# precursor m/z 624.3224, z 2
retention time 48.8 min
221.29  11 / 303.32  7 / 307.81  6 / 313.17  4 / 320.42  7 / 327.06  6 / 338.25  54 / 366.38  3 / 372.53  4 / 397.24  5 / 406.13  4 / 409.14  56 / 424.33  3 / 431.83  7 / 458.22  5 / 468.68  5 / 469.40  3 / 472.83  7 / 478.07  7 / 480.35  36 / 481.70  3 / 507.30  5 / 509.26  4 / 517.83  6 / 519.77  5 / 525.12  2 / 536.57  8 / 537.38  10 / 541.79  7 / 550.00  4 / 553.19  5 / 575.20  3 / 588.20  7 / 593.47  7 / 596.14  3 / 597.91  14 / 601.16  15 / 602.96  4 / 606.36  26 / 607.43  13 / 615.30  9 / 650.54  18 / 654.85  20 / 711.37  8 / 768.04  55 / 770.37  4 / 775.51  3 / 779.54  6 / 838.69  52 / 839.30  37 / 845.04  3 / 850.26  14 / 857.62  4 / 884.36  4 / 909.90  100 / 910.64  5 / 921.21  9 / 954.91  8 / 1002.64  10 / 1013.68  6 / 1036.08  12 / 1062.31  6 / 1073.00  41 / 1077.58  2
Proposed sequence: [+42.0106]-AAAAAAEGLAAYR
Certainty: almost certain, 99%
Mods: acetylation on the N-terminus | Molecular formula: C54H86N16O18 | Monoisotopic mass: 1246.6306 Da | Intensity explained: 35% | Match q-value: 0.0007 | Stretches of unproven order: A1-A4, A6-E7, G8-L9, Y12-R13
Assigned peaks:
338.25 → y(2)
409.14 → y(3)
480.35 → y(4)
850.26 → y(8)
921.21 → y(9)
327.06 → b(4)
597.91 → b(7)
768.04 → b(9)
839.30 → b(10)
575.20 → y(5)-H2O
615.30 → precursor-H2O++

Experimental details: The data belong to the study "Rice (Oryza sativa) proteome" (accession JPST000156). The sample was sourced from Oryza sativa. Sample conditions: material: undifferentiated cultured cells; extract: tryptic digest; fraction: SCX flow-through. Proteins were subjected to digestion with trypsin. For these measurements the instrument was LTQ Orbitrap and fragmentation was done by CID. MS2 resolution: low (0.5 m/z tolerance).